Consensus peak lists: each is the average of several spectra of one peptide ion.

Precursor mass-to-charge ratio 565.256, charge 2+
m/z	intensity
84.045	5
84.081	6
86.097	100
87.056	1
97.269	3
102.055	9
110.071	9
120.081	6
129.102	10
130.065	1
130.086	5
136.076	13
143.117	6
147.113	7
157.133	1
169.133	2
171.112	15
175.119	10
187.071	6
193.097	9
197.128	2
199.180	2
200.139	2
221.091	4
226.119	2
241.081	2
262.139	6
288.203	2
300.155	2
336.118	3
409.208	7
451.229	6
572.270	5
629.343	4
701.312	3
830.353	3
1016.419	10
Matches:
  IGEQ(+0.98)EYFDK [99%]
Modified residues: deamidation on Q4; Molecular formula: C51H72N10O19; Share of listed intensity explained: 77%; From protein: Ketol-acid reductoisomerase (NADP(+)) (ilvC, P05793); Residues the ladder does not order: none
Matched peaks:
84.045	5	imm. E-H2O
84.081	6	imm. K-NH3
86.097	100	imm. L/I
87.056	1	unknown
97.269	3	unknown
102.055	9	imm. E
110.071	9	unknown
120.081	6	imm. F
129.102	10	y1-H2O
130.065	1	unknown
130.086	5	y1-NH3
136.076	13	imm. Y
143.117	6	a2
147.113	7	y1
157.133	1	unknown
169.133	2	unknown
171.112	15	b2
175.119	10	unknown
187.071	6	internal-GE
193.097	9	unknown
197.128	2	unknown
199.180	2	unknown
200.139	2	unknown
221.091	4	unknown
226.119	2	unknown
241.081	2	unknown
262.139	6	y2
288.203	2	unknown
300.155	2	b3
336.118	3	unknown
409.208	7	y3
451.229	6	unknown
572.270	5	y4
629.343	4	unknown
701.312	3	y5
830.353	3	y6
1016.419	10	y8

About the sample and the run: Origin (species): Escherichia coli. The experiment used HCD for fragmentation.